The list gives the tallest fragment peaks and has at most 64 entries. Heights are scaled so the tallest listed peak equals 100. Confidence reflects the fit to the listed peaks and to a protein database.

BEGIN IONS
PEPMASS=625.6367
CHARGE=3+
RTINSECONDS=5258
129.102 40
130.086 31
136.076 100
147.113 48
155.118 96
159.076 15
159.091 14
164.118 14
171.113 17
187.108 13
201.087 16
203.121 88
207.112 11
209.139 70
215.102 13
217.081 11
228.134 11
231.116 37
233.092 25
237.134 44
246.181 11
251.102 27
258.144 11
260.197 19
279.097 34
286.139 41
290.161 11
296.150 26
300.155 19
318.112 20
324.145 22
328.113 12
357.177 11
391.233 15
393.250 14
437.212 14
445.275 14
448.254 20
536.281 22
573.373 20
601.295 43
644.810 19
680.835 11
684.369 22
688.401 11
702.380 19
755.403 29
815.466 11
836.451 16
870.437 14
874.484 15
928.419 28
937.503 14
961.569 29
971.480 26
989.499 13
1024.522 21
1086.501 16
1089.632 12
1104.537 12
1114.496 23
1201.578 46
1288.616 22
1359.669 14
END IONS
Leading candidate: VMADVASPDDWDKGAGIK
Conf.: firm, 99%
PTMs: none
Monoisotopic mass: 1873.8880 Da
Error: +0.1 ppm
Explained intensity: 41%
Cleavages seen: 12 of 17
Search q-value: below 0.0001
Marked peaks: y1-H2O 129.102; y1-NH3 130.086; y1 147.113; imm W 159.091; a2 203.121; b2 231.116; internal VAS 258.144; y2 260.197; internal ADV 286.139; internal MAD 318.112; internal PDD 328.113; internal ADVA 357.177; y5 445.275; y6 573.373; y11(2+) 601.295; y12(2+) 644.810; y7 688.401; y8 874.484; y9-H2O 971.480; y9 989.499; y10-H2O 1086.501; y10 1104.537; y11 1201.578; y12 1288.616; y13 1359.669
Probably mixed in: HWGYMEGPFK [z=2] - b2 324.145; y3 391.233; y4 448.254; y8 928.419; y9 1114.496

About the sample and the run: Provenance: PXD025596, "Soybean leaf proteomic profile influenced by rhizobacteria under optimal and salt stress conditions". Species of origin: Glycine max. Proteins were proteolysed with trypsin. Spectra were acquired on Q Exactive HF.